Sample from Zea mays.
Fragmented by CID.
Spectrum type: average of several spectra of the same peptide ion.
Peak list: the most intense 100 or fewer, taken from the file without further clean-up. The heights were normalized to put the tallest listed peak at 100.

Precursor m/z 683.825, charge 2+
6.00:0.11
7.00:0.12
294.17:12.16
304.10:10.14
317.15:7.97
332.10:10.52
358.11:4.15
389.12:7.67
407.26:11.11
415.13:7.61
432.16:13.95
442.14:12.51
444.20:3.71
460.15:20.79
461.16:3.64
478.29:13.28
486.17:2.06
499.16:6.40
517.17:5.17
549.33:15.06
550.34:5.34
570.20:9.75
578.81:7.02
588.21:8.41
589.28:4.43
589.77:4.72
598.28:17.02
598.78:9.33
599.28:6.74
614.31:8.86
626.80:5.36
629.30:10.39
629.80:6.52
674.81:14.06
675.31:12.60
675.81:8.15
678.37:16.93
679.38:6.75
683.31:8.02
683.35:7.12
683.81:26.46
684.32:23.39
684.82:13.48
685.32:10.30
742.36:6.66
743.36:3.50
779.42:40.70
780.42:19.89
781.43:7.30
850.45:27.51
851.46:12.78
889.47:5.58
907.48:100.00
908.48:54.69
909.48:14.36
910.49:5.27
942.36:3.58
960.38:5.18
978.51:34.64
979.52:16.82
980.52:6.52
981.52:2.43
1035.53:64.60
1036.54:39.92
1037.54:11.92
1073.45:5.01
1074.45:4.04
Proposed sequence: GGGC[+57.0215]GAGATEAALFK
Posterior probability: 99%
Other possibilities: none
Molecular formula: C57H91N17O20S; Monoisotopic mass: 1365.6347 Da; Intensity explained: 91%; Bonds covered: 12 of 14
Fragment annotation:
| m/z | ion |
|---|---|
| 294.17 | y2 |
| 407.26 | y3 |
| 478.29 | y4 |
| 549.33 | y5 |
| 678.37 | y6 |
| 779.42 | y7 |
| 850.45 | y8 |
| 907.48 | y9 |
| 978.51 | y10 |
| 1035.53 | y11 |
| 598.28 | y12^2+ |
| 626.80 | y13^2+ |
| 332.10 | b4 |
| 389.12 | b5 |
| 460.15 | b6 |
| 517.17 | b7 |
| 588.21 | b8 |
| 960.38 | b12 |
| 1073.45 | b13 |
| 889.47 | y9-18 |
| 589.28 | y12-18^2+ |
| 589.77 | y12-17^2+ |
| 442.14 | b6-18 |
| 499.16 | b7-18 |
| 570.20 | b8-18 |
| 942.36 | b12-18 |
| 304.10 | a4 |
| 432.16 | a6 |
| 674.81 | parent-18^2+ |
| 683.81 | parent^2+ |
| 461.16 | b6 isotope |
| 550.34 | y5 isotope |
| 598.78 | y12^2+ isotope |
| 599.28 | y12^2+ 2nd isotope |
| 675.31 | parent-18^2+ isotope |
| 675.81 | parent-18^2+ 2nd isotope |
| 679.38 | y6 isotope |
| 684.32 | parent^2+ isotope |
| 684.82 | parent^2+ 2nd isotope |
| 685.32 | parent^2+ 3rd isotope |
| 780.42 | y7 isotope |
| 781.43 | y7 2nd isotope |
| 851.46 | y8 isotope |
| 908.48 | y9 isotope |
| 909.48 | y9 2nd isotope |
| 910.49 | y9 3rd isotope |
| 979.52 | y10 isotope |
| 980.52 | y10 2nd isotope |
| 981.52 | y10 3rd isotope |
| 1036.54 | y11 isotope |
| 1037.54 | y11 2nd isotope |
| 1074.45 | b13 isotope |